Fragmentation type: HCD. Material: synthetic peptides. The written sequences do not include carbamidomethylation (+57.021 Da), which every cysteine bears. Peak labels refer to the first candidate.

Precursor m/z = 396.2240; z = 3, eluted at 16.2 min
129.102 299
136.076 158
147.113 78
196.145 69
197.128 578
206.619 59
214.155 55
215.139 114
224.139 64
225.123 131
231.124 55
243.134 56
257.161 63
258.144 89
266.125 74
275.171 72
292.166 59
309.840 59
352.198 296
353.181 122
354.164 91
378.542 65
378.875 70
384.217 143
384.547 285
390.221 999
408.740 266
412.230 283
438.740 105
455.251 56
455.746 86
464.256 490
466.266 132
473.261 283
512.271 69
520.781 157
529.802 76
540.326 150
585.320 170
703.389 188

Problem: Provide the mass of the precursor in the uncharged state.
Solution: 1185.650 Da, where the mass equals 3 times (m/z − 1.00728).

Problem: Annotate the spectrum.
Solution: {"y1 +K": 147.113, "y2 +Q": 275.171, "y3 +H": 412.230, "y3 2+": 206.619, "y4 +K": 540.326, "y5 +Y": 703.389, "y5 2+": 352.198, "y6 2+ +I": 408.740, "y7 2+ +E": 473.261, "y8 2+ +L": 529.802, "b8 2+": 520.781, "y1-H2O": 129.102, "y2-H2O": 257.161, "y2-NH3": 258.144, "y7-H2O 2+": 464.256, "b2-H2O": 224.139, "b2-NH3": 225.123, "b3-H2O": 353.181, "b3-NH3": 354.164, "b4-H2O": 466.266, "b8-NH3 2+": 512.271, "a2": 214.155, "precursor-H2O 3+": 390.221, "internal LE-CO": 215.139, "internal LE": 243.134, "internal HQ": 266.125, "internal YK": 292.166, "imm Y": 136.076}

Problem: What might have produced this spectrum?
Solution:
1. QLEIYKHQK: very strong, 99%

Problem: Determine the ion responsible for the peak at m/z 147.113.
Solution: m/z 147.113 is labelled y1, which refers to the last residue (K), charge 1+.

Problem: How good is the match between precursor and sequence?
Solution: m/z (calc) = 396.2241; error = -0.4 ppm.

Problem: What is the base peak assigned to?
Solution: That peak, m/z 390.221, is precursor-H2O 3+: the whole peptide after loss of water.

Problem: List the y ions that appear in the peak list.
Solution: y1, y2, y3, y4, y5, y6, y7 and y8.